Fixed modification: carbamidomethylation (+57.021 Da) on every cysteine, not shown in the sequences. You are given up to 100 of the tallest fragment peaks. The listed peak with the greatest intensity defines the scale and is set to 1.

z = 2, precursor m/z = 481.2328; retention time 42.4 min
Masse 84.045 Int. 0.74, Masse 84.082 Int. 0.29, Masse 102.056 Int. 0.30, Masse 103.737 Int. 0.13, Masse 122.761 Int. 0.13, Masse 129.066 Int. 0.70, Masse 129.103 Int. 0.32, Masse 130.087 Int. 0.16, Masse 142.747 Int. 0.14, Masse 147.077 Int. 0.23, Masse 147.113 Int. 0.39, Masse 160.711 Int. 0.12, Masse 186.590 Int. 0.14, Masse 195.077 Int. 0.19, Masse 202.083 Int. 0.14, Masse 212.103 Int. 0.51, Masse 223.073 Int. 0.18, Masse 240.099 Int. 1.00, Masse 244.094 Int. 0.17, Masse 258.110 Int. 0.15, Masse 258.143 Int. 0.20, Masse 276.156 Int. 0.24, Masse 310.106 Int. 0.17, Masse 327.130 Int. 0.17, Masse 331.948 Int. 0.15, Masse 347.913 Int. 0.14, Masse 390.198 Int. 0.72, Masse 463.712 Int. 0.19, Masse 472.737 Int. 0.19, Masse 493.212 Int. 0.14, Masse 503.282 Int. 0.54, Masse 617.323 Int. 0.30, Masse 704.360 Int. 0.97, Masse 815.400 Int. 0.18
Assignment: EQSNLNEK
Certainty: 99%
Formula: C38H64N12O17
Intensity explained: 67%
Protein: RNA polymerase-associated protein CTR9 (CTR9, P89105)
Residues: 433-440
Measured neutral mass: 960.451 Da
Explained peaks: b2-H2O = 240.099, y6 = 704.360, imm E-H2O = 84.045, y3 = 390.198, y4 = 503.282, y1 = 147.113, y1-H2O = 129.103, a1 = 102.056, y5 = 617.323, imm K-NH3 = 84.082, y2 = 276.156, y2-H2O = 258.143, y7-NH3 = 815.400, b3-H2O = 327.130, int. NE = 244.094, y1-NH3 = 130.087, b2 = 258.110, int. SN = 202.083

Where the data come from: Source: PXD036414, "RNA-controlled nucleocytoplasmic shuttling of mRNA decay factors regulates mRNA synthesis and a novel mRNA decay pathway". Derived from Saccharomyces cerevisiae. Conditions of this sample: treatment: anti-FLAG pull-down (bait Xrn1-FLAG); extract: SDS-PAGE in-gel tryptic digest. The proteins underwent trypsin digestion. Measured on Q Exactive (HCD).